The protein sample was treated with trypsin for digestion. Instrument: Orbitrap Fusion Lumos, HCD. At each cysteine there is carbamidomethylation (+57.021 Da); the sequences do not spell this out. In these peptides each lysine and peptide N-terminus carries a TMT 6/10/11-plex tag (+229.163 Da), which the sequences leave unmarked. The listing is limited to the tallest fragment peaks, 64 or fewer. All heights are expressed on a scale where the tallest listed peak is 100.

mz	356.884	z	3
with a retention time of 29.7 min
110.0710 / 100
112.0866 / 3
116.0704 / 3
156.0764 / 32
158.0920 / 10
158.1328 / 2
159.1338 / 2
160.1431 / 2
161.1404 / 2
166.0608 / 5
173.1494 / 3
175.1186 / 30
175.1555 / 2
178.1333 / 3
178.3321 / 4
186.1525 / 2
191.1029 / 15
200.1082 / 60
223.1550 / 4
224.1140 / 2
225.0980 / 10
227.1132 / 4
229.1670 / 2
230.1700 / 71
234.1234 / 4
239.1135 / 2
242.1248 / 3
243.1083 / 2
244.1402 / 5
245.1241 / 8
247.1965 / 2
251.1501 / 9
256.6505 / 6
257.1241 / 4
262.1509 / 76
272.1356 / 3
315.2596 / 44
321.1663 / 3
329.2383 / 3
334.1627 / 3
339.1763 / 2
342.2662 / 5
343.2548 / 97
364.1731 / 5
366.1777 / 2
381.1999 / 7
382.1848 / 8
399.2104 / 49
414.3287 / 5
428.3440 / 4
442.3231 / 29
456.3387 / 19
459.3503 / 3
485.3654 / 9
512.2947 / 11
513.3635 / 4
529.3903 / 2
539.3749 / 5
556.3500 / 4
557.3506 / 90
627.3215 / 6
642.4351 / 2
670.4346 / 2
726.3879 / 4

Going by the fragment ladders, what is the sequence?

Precursor m/z = 356.884, charge = 3+, neutral mass = 1067.630 Da.

y series, read from the C-terminus, starting from water plus a proton (19.018):
y1 175.1186: +156.1008 = R
y2 262.1509: +87.0323 = S
y3 399.2104: +137.0595 = H
y4 512.2947: +113.0843 = L/I
y5 627.3215: +115.0268 = D
y6 726.3879: +99.0664 = V
Subtracting the last y ion from MH+: 342.25 = L/I with the terminal +229.16

Starting from a proton (1.007), the b series reads from the N-terminus:
b1 343.2548: +342.2475 = L/I with the terminal +229.16
b2 442.3231: +99.0683 = V
b3 557.3506: +115.0275 = D
b4 670.4346: +113.0840 = L/I
Remainder from the last b ion to MH+ minus water: 380.19 = a gap that this step does not resolve

IVDLHSR matches; calculated mass 1067.629 Da. Caveat: nothing in these steps tells L from I.

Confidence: 0.99
Assigned peaks: 175.1186 [y1], 262.1509 [y2], 399.2104 [y3], 200.1082 [y3++], 512.2947 [y4], 256.6505 [y4++], 627.3215 [y5], 726.3879 [y6], 343.2548 [b1], 442.3231 [b2], 557.3506 [b3], 670.4346 [b4], 158.0920 [y1-NH3], 244.1402 [y2-H2O], 245.1241 [y2-NH3], 381.1999 [y3-H2O], 382.1848 [y3-NH3], 191.1029 [y3-H2O++], 315.2596 [a1], 414.3287 [a2], 642.4351 [a4], 223.1550 [internal LH-CO], 225.0980 [internal HS], 251.1501 [internal LH], 366.1777 [internal DLH], 110.0710 [imm. H], 112.0866 [imm. R-NH3], 230.1700 [cleaved tag]